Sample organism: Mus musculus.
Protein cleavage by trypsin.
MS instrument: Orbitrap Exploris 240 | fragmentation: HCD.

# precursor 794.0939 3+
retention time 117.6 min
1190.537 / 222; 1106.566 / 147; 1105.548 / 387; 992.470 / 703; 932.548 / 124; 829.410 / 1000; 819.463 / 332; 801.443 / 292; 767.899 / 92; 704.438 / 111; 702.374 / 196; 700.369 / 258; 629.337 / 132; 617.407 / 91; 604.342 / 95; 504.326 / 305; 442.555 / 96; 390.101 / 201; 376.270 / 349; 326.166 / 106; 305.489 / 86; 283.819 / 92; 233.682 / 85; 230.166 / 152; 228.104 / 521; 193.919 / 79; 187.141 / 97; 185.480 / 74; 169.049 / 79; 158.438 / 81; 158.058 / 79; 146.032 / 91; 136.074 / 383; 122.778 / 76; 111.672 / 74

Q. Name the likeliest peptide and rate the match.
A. [+229.1629]-VENGAEYILETIDSLQK[+229.1629] 99%

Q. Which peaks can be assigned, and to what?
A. imm Y = 136.074, whole tag = 230.166, y(1) = 376.270, y(2) = 504.326, y(3) = 617.407, b(4) = 629.337, b(5) = 700.369, y(4) = 704.438, y(5) = 819.463, b(6) = 829.410, y(6) = 932.548, b(7) = 992.470, b(8) = 1105.548

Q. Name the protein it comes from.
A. SH2B adapter protein 2 (Sh2b2, Q9JID9), residues 271 to 287.

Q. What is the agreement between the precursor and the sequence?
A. The computed m/z is 794.1052; the error is therefore -14.3 ppm.

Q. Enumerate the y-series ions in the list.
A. y1, y2, y3, y4, y5 and y6.